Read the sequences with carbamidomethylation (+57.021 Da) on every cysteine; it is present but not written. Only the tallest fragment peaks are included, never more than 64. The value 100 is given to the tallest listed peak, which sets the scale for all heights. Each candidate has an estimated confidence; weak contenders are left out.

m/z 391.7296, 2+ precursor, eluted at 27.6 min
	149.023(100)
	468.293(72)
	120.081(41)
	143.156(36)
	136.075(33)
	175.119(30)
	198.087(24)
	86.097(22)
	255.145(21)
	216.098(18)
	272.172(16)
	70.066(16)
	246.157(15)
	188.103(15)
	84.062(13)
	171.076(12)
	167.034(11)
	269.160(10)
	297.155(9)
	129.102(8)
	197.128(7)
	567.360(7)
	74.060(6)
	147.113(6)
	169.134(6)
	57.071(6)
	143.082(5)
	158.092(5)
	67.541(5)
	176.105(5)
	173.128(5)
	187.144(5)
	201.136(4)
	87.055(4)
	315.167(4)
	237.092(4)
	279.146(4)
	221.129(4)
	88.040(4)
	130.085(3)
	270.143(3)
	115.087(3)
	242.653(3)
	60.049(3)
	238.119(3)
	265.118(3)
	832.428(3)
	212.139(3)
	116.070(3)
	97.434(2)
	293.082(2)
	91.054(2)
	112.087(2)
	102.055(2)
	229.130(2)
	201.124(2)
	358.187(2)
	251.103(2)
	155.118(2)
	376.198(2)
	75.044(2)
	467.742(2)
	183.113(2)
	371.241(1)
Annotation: 468.293 y4, 175.119 y1, 198.087 b2-H2O, 255.145 y2-NH3, 216.098 b2, 272.172 y2, 70.066 immonium P, 188.103 a2, 297.155 b3-H2O, 567.360 y5, 74.060 immonium T, 158.092 y1-NH3, 87.055 a1, 315.167 b3, 112.087 immonium R-NH3, 371.241 y3
Peptide call: NTVPVPR
Assignment confidence: 65%
Alternative assignments: TNVPVPR, 10%
The fragments do not clearly separate these candidates.

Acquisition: Recorded for this sample: organism: Physcomitrella patens. The digesting enzyme was trypsin. Instrument = Q Exactive.